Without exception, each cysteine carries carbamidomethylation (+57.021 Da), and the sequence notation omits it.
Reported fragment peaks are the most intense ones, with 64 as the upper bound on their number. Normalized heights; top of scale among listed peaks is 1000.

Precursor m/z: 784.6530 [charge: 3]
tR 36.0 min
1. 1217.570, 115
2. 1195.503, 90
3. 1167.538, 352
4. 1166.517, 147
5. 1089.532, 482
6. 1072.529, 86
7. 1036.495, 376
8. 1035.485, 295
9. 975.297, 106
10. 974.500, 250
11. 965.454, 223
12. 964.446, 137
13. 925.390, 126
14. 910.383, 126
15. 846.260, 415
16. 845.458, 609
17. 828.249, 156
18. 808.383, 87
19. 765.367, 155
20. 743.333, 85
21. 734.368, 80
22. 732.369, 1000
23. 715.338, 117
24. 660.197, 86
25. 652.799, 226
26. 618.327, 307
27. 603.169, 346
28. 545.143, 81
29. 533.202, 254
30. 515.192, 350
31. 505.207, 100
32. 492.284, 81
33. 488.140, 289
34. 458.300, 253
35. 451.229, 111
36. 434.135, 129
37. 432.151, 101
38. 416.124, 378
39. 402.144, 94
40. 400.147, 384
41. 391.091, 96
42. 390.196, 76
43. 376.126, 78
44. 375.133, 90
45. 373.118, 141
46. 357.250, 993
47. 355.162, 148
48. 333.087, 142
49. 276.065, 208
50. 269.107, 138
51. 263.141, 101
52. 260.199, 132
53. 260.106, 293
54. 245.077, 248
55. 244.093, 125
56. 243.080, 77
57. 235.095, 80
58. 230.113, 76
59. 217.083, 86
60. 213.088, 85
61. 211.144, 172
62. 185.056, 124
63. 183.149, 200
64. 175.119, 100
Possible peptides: {"VCDGTPDCDDGADEINCTPIK": "99%"}
PTMs: only the fixed ones
Elemental formula: C92H146N26O40S3
Theoretical neutral mass: 2350.9352 Da
Precursor error: +0.8 ppm
Bonds covered: 13 of 20
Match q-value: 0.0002
Order not shown by the fragments: V1-C2, P6-D10, G11-A12, I20-K21
Peak annotations: 260.199 [y2]; 357.250 [y3]; 458.300 [y4]; 618.327 [y5]; 732.369 [y6]; 845.458 [y7]; 974.500 [y8]; 1089.532 [y9]; 1217.570 [y11]; 910.383 [y16^2]; 260.106 [b2]; 375.133 [b3]; 432.151 [b4]; 533.202 [b5]; 715.338 [y6-NH3]; 515.192 [b5-H2O]; 505.207 [a5]; 183.149 [internal-PI-CO]; 211.144 [internal-PI]; 213.088 [internal-PD]; 217.083 [internal-DE-CO]; 244.093 [internal-DGA]; 245.077 [internal-DE]; 276.065 [internal-CD]; 333.087 [internal-CDG]; 373.118 [internal-PDC]; 376.126 [internal-NCT]; 391.091 [internal-DCD]; 434.135 [internal-CDGT]; 603.169 [internal-PDCDD]; 660.197 [internal-PDCDDG]

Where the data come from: Apparently 1 µg total protein injected on a Q Exactive with a 12 cm column at room temperature; acetic acid may have been used in extraction. Enzyme: trypsin. MS/MS fragmentation: HCD.